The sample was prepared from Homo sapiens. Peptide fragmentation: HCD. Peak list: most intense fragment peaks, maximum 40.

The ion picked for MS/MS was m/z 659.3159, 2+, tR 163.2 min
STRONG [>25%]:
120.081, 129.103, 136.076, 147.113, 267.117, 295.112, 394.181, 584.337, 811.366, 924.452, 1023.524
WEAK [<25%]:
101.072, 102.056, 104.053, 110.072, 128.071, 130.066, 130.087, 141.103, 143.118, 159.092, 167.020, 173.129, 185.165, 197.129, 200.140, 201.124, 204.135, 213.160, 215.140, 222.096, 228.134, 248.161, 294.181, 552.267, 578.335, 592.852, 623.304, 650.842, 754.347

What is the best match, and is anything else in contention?
MYVLGMAEEFK (99%)

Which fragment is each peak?
102.06,imm(E)
104.05,imm(M)
120.08,imm(F)
129.10,y1-H2O
130.09,y1-NH3
136.08,imm(Y)
147.11,y1
185.17,int VL-CO
213.16,int VL
267.12,a2
294.18,y2
295.11,b2
394.18,b3
552.27,y4
623.30,y5
754.35,y6
811.37,y7
924.45,y8
1023.52,y9

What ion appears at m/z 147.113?
That peak, m/z 147.113, is y1: the last residue (K), charge 1+.